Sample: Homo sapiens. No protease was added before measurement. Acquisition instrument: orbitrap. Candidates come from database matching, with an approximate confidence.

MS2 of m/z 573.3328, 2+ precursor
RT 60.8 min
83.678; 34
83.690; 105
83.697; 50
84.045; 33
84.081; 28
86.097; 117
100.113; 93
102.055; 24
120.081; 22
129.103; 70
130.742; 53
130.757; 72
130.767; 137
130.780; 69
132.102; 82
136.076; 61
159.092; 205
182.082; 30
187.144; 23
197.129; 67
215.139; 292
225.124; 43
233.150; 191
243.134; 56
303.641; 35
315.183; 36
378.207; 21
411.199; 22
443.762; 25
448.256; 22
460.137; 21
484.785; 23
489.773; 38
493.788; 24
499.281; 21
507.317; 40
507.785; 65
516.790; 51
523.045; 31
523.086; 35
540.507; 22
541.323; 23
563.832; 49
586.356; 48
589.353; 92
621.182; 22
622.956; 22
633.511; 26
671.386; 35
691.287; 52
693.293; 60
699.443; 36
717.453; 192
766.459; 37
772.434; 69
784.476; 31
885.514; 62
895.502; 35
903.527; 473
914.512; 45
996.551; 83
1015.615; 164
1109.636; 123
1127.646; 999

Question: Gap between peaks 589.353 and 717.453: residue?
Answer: With a residue mass of 128.095, lysine (K) matches the gap of 128.100.

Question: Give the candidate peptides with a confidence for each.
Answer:
  ELWKKVETL: 99%

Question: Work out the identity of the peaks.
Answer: [(903.53, "y7"), (215.14, "a2"), (159.09, "immonium W"), (717.45, "y6"), (233.15, "y2"), (86.10, "immonium L/I"), (589.35, "y5"), (996.55, "b8-H2O"), (132.10, "y1"), (507.79, "b8^2"), (885.51, "y7-H2O"), (243.13, "b2"), (225.12, "b2-H2O"), (766.46, "b6-H2O"), (699.44, "y6-H2O"), (315.18, "internal WK"), (895.50, "b7-H2O"), (84.05, "immonium E-H2O"), (784.48, "b6"), (84.08, "immonium K-NH3"), (102.06, "a1"), (448.26, "b7-H2O^2"), (411.20, "b3-H2O")]

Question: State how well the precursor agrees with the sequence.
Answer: Referenced to the computed m/z of 573.3319, the error is +1.6 ppm.

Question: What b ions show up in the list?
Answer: b2, b6 and b8.

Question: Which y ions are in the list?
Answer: y1, y2, y5, y6 and y7.